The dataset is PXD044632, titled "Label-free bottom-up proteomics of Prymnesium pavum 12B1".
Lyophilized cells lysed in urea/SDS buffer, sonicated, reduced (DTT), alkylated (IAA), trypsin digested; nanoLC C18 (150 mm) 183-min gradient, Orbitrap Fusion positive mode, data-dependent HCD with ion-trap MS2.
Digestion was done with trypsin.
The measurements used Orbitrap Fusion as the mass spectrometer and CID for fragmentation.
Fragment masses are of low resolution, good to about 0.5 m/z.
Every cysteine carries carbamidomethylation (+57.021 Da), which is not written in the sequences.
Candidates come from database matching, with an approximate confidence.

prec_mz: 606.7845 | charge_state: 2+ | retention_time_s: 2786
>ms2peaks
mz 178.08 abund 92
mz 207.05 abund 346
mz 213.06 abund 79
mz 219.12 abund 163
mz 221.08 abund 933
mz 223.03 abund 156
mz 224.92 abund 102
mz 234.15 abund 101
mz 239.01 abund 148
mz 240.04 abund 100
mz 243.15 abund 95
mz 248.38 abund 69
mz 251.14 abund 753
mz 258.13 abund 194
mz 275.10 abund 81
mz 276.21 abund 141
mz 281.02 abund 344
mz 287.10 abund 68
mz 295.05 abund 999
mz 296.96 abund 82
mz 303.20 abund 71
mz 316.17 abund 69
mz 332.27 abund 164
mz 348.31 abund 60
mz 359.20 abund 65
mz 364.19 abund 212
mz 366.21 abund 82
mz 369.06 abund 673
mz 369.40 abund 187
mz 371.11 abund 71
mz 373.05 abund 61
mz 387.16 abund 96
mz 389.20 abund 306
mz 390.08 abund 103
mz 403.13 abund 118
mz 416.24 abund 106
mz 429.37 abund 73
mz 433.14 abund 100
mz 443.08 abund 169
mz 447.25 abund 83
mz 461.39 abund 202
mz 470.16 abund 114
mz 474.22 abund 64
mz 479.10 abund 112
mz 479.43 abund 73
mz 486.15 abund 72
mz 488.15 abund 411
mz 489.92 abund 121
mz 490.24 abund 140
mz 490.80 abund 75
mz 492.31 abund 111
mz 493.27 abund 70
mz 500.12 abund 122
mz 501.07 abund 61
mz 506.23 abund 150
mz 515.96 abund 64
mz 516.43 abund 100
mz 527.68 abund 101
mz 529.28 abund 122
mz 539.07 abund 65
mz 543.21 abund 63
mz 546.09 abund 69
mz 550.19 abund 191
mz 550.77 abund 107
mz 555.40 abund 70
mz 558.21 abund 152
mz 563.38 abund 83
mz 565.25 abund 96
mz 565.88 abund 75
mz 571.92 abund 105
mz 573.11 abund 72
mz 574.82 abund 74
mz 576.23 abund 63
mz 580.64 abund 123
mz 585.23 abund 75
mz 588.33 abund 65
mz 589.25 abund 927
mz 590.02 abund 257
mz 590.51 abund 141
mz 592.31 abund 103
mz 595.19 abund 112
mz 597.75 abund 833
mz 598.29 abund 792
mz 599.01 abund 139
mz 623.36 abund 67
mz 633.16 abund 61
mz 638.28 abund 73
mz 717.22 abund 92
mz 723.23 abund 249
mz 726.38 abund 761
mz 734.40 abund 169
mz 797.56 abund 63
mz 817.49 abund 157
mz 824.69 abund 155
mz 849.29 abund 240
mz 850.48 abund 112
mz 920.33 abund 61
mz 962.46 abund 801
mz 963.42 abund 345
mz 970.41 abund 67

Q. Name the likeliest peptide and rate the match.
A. LHIDEDSPMR
Confidence in the match: 0.99

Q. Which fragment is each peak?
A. b2 (251.14) | y5++ (303.20) | b3 (364.19) | y3 (403.13) | b4 (479.10) | y4 (490.24) | y9++ (550.19) | precursor-H2O++ (597.75) | y6-NH3 (717.22) | b6 (723.23) | y6 (734.40) | y7 (849.29) | y7 13C (850.48) | y8 (962.46) | y8 13C (963.42)

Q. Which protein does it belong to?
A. Uncharacterized protein (AB1Y20_015292, A0AB34K044), residues 143 to 152.

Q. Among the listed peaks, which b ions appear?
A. b2, b3, b4 and b6.

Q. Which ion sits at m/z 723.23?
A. The m/z 723.23 peak is b6, meaning the first 6 residues (LHIDED), charge 1+.